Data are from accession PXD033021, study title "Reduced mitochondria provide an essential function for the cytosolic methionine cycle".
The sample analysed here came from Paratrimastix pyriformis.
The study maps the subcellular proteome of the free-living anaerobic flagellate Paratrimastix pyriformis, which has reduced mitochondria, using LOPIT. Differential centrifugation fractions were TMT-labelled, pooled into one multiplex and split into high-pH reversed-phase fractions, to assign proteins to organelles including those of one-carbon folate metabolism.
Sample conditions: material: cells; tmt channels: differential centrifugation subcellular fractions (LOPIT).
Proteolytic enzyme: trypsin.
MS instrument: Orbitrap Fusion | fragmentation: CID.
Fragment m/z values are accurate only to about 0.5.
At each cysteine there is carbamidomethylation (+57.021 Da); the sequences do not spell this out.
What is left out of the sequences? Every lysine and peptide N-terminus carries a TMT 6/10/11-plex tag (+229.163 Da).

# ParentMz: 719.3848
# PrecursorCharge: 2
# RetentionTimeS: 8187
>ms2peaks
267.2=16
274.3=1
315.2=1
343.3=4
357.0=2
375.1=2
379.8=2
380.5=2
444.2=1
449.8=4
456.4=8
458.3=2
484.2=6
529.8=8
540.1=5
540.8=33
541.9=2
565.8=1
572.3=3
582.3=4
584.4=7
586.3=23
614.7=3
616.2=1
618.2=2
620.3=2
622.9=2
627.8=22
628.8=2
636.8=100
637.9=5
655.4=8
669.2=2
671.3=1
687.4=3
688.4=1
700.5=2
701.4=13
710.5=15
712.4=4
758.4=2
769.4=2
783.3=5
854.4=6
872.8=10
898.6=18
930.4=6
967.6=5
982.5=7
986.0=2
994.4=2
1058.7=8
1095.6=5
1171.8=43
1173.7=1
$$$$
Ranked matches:
#1 IIQAGGECITF (99%)
Modifications: only the fixed ones; Molecular formula: C61[13C]4H105N14[15N]O19S; Error: +1.0 ppm; Intensity explained: 35%; Bond coverage: 9 of 10; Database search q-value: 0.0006; Protein: 60S ribosomal protein L18-2 (PAPYR_6502, A0ABQ8UIS3); Position in protein: 189-199; Organism: Paratrimastix pyriformis; Observed mass: 1436.755 Da; Order not fixed by the main ion series: T10-F11
Ion assignments: 267.2 = y2 | 315.2 = a1 | 343.3 = b1 | 456.4 = b2 | 584.4 = b3 | 655.4 = b4 | 710.5 = precursor-H2O²⁺ | 712.4 = b5 | 769.4 = b6 | 783.3 = y7 | 854.4 = y8 | 898.6 = b7 | 982.5 = y9 | 1058.7 = b8 | 1095.6 = y10 | 1171.8 = b9